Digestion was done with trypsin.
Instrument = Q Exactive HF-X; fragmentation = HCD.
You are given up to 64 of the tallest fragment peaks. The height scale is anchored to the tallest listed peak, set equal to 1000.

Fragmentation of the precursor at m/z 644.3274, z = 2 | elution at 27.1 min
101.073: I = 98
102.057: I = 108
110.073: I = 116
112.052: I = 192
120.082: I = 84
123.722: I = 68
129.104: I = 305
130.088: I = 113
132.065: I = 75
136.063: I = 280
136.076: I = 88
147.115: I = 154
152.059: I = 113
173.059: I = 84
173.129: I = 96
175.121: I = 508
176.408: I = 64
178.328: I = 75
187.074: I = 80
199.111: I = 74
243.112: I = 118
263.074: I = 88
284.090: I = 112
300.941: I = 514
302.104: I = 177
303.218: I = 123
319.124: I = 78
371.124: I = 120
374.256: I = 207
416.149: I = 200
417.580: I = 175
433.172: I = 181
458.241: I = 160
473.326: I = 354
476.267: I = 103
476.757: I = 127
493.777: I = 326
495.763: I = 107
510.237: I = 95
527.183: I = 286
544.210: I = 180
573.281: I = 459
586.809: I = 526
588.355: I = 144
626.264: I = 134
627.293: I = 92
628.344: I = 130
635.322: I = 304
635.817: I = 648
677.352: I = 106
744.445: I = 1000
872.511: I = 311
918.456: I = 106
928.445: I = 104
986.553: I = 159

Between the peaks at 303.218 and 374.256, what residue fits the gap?
The gap equals 71.038 and corresponds to alanine (A), which has a residue mass of 71.037.

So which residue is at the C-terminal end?
Arginine [R].

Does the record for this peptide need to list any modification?
Yes, it has deamidation on N1.

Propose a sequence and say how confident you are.
N[Deamidated]GENQVGDVAKR
Assignment confidence: 99%

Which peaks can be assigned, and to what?
175.121 y1+ | 303.218 y2+ | 374.256 y3+ | 473.326 y4+ | 588.355 y5+ | 744.445 y7+ | 872.511 y8+ | 986.553 y9+ | 493.777 y9++ | 586.809 y11++ | 173.059 b2+ | 302.104 b3+ | 416.149 b4+ | 544.210 b5+ | 628.344 y6-NH3+ | 284.090 b3-H2O+ | 527.183 b5-NH3+ | 635.322 parent-H2O++ | 635.817 parent-NH3++ | 187.074 int. GE | 243.112 int. NQ | 101.073 Imm-Q | 102.057 Imm-E